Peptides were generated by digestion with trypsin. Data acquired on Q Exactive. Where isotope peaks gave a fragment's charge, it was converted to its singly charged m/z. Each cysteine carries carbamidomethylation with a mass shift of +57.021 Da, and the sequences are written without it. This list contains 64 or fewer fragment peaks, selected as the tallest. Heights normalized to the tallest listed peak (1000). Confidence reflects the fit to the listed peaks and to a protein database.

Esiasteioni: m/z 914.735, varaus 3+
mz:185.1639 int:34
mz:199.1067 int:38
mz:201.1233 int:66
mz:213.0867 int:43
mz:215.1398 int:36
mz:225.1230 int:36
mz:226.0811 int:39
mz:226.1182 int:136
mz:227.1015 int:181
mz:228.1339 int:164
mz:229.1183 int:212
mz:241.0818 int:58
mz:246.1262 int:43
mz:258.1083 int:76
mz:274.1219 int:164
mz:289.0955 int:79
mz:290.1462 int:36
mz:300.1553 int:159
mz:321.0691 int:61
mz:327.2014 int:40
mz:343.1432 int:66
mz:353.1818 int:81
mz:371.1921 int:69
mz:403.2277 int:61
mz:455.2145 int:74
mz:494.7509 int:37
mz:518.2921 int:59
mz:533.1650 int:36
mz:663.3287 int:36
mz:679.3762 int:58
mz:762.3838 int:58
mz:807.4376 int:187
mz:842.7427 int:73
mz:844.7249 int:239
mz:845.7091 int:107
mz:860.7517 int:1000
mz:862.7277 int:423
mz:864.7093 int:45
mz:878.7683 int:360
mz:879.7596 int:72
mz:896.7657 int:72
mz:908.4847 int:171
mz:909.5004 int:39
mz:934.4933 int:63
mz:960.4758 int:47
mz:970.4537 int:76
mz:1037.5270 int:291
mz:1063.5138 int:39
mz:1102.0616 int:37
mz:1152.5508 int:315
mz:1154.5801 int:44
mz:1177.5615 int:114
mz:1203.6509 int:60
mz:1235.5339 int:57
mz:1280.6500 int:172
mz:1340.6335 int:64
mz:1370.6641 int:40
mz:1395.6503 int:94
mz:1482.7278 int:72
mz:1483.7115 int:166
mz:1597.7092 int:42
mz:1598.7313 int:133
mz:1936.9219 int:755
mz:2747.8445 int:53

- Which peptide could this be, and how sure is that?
  * LCCQEDPELDSDKDETGAYLIDR	0.99

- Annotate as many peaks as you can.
  246.13 (a2), 274.12 (b2), 290.15 (y2), 403.23 (y3), 455.21 (int DPEL), 533.17 (int CQED), 679.38 (y5), 807.44 (y7), 908.48 (y8), 1037.53 (y9), 1152.55 (y10), 1280.65 (y11), 1482.73 (y13), 1936.92 (y17)

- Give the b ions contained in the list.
  b2.

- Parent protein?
  BTB/POZ domain-containing protein KCTD2 (KCTD2, Q14681), residues 101 to 123.

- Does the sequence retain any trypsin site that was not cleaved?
  1 missed: after K13.

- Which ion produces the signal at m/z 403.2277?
  m/z 403.2277 is y3: the last 3 residues (IDR), charge 1+.